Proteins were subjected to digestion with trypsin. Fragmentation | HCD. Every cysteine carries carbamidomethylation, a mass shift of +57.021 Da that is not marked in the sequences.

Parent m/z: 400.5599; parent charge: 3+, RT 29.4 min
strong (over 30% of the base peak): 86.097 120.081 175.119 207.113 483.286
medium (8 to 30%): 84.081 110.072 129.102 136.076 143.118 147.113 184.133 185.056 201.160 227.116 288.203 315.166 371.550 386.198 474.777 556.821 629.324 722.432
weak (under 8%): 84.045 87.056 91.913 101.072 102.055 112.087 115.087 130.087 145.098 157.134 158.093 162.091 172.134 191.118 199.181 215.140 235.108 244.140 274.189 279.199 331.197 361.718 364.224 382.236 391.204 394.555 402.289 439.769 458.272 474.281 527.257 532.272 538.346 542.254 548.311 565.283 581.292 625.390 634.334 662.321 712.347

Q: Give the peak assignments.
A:
ion	m/z
y1	175.12
y2	288.20
y4	538.35
y6	722.43
y6^2	361.72
y7^2	439.77
y8^2	483.29
y9^2	556.82
y9^3	371.55
b2	235.11
b6	662.32
y1-NH3	158.09
y8-H2O^2	474.28
y8-NH3^2	474.78
y9-NH3^2	548.31
a2	207.11
a6	634.33
precursor-H2O^3	394.56
internal SR	244.14
Imm-L/I	86.10
Imm-H	110.07
Imm-R-NH3	112.09
Imm-F	120.08

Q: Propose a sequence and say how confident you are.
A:
* SFSRPSHLLR [99%]